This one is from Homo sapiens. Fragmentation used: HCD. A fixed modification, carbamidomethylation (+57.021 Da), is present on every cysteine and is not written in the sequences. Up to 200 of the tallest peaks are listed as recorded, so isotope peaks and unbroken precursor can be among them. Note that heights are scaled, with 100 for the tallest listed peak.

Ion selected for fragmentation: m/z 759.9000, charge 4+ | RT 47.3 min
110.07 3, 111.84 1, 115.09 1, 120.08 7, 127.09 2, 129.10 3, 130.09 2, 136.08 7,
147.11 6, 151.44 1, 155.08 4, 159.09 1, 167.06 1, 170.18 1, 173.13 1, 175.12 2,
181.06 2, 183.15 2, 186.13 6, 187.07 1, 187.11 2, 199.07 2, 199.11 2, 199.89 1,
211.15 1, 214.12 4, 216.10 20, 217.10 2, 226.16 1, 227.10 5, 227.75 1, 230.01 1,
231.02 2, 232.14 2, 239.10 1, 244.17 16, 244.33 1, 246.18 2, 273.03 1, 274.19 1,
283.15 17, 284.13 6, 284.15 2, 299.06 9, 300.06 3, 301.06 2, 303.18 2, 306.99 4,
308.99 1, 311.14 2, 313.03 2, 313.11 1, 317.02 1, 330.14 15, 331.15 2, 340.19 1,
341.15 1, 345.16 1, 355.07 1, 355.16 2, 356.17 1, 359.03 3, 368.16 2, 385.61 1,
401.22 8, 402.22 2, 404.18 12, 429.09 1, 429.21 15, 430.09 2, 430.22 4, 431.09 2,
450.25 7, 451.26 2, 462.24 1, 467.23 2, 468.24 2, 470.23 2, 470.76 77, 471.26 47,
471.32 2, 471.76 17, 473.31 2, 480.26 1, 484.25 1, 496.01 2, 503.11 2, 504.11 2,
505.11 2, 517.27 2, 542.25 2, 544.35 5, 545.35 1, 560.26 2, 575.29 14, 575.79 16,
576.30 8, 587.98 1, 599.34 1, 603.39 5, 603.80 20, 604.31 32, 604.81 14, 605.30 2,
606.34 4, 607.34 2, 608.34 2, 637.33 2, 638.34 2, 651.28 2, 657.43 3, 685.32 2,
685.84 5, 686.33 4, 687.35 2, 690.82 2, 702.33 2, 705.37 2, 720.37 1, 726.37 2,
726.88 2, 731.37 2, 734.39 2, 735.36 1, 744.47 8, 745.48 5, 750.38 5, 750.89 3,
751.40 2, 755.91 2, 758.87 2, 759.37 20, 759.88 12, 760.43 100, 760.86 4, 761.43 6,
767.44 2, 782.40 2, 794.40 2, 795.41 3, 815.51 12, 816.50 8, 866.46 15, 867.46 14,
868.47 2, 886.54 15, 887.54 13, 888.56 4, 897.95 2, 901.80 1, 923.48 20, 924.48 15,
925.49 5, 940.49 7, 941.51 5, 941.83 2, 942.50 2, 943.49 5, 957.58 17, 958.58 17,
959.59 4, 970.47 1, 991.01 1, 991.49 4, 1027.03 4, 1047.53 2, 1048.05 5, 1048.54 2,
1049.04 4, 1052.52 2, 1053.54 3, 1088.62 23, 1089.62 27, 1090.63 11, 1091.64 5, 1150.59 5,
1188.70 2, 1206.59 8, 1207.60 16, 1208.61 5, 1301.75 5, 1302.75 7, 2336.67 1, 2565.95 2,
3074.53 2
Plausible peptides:
  LSVFGDRSTGETIRSQ[Deamidated]NVMAAASIANIVK: 0.35
  LSVFGDRSTGETIRSQN[Deamidated]VMAAASIANIVK: 0.25
  LSVFGDRSTGETIRSQNVMAAASIANIVK via the M+1 peak: 0.25
Protein match: T-complex protein 1 subunit alpha (TCP1, P17987) | Protein positions: 5-33 | Measured neutral mass: 3035.571 Da
Peak assignments, taking the likeliest candidate:
120.08: immonium F
129.10: y1-H2O
130.09: y1-NH3
147.11: y1
173.13: a2
246.18: y2
473.31: y4
544.35: y5
545.35: y5 isotope
575.29: b11^2+
575.79: b11^2+ isotope
576.30: b11^2+ 2nd isotope
657.43: y6
744.47: y7
750.89: y15-NH3^2+
751.40: y15-NH3^2+ isotope
795.41: b15-NH3^2+
815.51: y8
886.54: y9
887.54: y9 isotope
957.58: y10
958.58: y10 isotope
959.59: y10 2nd isotope
1088.62: y11
1089.62: y11 isotope
1090.63: y11 2nd isotope
1091.64: y11 3rd isotope
1301.75: y13
1302.75: y13 isotope